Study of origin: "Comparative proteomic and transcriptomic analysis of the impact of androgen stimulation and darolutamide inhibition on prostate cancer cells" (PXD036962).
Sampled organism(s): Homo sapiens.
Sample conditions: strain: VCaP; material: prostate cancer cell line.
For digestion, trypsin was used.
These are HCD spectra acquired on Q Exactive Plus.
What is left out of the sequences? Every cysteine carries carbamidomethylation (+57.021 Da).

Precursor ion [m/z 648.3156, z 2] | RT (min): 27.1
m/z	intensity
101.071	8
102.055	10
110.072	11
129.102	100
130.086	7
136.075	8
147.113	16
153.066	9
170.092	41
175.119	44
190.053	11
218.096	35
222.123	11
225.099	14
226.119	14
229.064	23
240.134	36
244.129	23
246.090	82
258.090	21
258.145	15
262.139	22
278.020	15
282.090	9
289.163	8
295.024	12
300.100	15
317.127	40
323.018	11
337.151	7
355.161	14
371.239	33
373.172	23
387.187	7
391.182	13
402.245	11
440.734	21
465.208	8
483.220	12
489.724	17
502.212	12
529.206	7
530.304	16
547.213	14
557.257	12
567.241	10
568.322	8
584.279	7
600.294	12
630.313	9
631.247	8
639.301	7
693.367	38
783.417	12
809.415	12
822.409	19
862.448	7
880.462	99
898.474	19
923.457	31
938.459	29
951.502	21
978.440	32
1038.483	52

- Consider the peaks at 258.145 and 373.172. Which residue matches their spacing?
  The residue mass of aspartate (D) is 115.027, which matches the gap of 115.027.

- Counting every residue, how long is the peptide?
  It has 10 residues.

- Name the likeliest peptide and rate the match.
  EKDTEYQLNR 0.99

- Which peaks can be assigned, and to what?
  {"y8": 1038.483, "y1": 175.119, "y5": 693.367, "b2-H2O": 240.134, "y7": 923.457, "b3": 373.172, "y6": 822.409, "y4": 530.304, "b2": 258.145, "b3-H2O": 355.161, "y3": 402.245, "a1": 102.055, "immonium Y": 136.075, "y2": 289.163, "immonium Q": 101.071}

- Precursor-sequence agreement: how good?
  Calc. m/z 648.3149, error +1.0 ppm.

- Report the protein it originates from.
  TBC domain-containing protein kinase-like protein (TBCK, Q8TEA7), residues 432 to 441.

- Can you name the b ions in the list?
  b2 and b3.